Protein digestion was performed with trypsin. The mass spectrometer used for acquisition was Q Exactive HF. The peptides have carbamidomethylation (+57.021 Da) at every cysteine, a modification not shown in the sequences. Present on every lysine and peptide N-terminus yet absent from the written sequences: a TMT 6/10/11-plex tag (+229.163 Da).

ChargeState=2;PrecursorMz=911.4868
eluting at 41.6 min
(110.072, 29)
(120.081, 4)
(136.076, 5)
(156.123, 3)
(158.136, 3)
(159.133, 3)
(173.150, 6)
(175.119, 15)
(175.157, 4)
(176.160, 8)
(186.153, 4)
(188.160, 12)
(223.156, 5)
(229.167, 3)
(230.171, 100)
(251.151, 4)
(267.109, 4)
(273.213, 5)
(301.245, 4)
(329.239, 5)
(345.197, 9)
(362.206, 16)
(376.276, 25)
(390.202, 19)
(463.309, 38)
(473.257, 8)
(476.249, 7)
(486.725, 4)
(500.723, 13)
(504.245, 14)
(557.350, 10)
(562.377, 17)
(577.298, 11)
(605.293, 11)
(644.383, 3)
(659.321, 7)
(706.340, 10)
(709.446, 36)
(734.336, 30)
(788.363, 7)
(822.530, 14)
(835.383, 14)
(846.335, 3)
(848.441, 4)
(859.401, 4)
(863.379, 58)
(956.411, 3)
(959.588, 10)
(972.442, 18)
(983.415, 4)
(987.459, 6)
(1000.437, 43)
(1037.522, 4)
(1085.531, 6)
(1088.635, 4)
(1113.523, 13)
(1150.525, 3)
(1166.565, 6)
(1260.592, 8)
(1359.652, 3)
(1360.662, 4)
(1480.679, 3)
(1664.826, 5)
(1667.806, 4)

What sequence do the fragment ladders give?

From precursor m/z 911.4868 and charge 2+, the neutral mass comes to 1820.959 Da.

We read the y series from the C-terminus, starting from water plus a proton (19.018):
y1 376.276: +357.258 = K(+229.16)
y2 463.309: +87.033 = S
y3 562.377: +99.068 = V
y4 709.446: +147.069 = F
y5 822.530: +113.084 = L/I
y6 959.588: +137.058 = H
y7 1088.635: +129.047 = E
Interval from the last y ion to the full peptide (MH+): 733.33 = unidentified residues

b series from the N-terminal end, starting value H+ (1.007):
b1 390.202: +389.195 = C(+57.02) with the terminal +229.16
b2 504.245: +114.043 = N
b3 605.293: +101.048 = T
b4 734.336: +129.043 = E
b5 863.379: +129.043 = E
b6 1000.437: +137.058 = H
b7 1113.523: +113.086 = L/I
b8 1260.592: +147.069 = F
b9 1359.652: +99.060 = V
Difference between MH+ less water and the last b ion: 444.30 = a gap that may be K(+229.16) + S (this step gives no order)

Result: CNTEEHIFVSK, 1820.950 Da (calculated). Caveat: nothing in these steps tells L from I.

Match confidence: 0.99
Marked peaks:
tag ion	230.171
b5	863.379
b6	1000.437
y2	463.309
y4	709.446
b4	734.336
H immonium	110.072
y1	376.276
b1	390.202
a6	972.442
y3	562.377
a1	362.206
y5	822.530
a5	835.383
b2	504.245
b6^2	500.723
b7	1113.523
b3	605.293
a3	577.298
a4	706.340
y6	959.588
b8	1260.592
a2	476.249
a7	1085.531
internal HI-CO	223.156
y7	1088.635
internal HI	251.151
internal EH	267.109
b6-NH3	983.415
b9+i	1360.662
F immonium	120.081
b9	1359.652